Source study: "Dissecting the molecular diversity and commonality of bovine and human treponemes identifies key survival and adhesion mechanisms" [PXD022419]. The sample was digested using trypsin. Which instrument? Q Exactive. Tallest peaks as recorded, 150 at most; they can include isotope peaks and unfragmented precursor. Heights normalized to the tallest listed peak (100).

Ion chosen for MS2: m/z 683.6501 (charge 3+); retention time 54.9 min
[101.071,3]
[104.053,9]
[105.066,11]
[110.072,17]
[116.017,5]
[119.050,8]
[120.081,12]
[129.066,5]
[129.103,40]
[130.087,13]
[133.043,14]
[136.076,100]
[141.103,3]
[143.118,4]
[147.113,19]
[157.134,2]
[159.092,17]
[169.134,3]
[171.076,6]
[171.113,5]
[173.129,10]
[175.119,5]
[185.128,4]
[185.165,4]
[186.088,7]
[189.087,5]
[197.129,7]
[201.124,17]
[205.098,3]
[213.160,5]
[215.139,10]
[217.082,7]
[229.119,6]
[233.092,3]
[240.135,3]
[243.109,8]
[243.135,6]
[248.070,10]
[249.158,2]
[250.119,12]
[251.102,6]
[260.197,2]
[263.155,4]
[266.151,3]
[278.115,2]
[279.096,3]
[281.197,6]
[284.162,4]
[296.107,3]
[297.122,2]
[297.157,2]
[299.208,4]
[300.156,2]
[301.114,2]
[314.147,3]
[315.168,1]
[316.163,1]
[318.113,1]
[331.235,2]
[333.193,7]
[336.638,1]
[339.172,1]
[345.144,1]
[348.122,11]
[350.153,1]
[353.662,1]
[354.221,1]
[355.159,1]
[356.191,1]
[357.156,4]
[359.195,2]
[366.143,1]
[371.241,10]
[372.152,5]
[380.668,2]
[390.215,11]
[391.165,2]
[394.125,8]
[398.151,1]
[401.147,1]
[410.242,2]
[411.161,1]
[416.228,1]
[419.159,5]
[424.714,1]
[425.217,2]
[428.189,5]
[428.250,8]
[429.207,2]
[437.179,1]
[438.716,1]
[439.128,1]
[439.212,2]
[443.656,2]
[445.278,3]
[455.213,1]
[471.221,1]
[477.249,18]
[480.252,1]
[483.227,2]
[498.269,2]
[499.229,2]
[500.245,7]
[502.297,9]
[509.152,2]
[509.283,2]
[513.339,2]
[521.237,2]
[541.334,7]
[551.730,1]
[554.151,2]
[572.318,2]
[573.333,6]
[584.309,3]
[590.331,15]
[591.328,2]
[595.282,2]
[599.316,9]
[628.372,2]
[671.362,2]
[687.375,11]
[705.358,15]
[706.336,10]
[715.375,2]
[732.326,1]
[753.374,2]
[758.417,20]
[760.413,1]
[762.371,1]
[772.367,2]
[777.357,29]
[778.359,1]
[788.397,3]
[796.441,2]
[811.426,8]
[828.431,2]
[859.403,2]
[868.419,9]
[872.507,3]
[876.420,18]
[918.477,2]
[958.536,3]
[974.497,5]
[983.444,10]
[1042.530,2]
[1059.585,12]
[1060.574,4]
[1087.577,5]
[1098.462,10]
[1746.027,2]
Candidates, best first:
- GKIEISC[Carbamidomethyl]YDDYDLSGWK [0.99]
Mods: carbamidomethylation on C7 | Cleavages seen: 14 of 16 | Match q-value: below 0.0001 | Protein match: Bacterial repeat domain-containing protein (HMPREF9195_01529, A0AA87TEI9) | Position in protein: 83-99 | Neutral mass: 2047.928 Da | Order taken from the database: G1-I3
Annotated peaks:
mz,ion
129.103,y1-H2O
130.087,y1-NH3
133.043,Imm-C(cam)
136.076,Imm-Y
141.103,b3-H2O 2+
147.113,y1
159.092,Imm-W
281.197,b3-H2O
299.208,b3
316.163,y2-NH3
333.193,y2
390.215,y3
394.125,int(YDD)
410.242,b4-H2O
428.250,b4
439.128,int(C[Carbamidomethyl]YD)
477.249,y4
483.227,y8-H2O 2+
509.152,int(DDYD)
513.339,a5
541.334,b5
572.318,y5-H2O
590.331,y5
628.372,b6
705.358,y6
788.397,b7
868.419,y7
983.444,y8
1098.462,y9
Probable second peptide in the scan: NYKDGQAVITSLANAGNALK [z=3] - y2 260.197, b2 278.115, y3 331.235, y4 445.278, y5 502.297, b4 521.237, y6 573.333, y7 687.375, y8 758.417, b7 777.357, b8 876.420, y10 958.536, y11 1059.585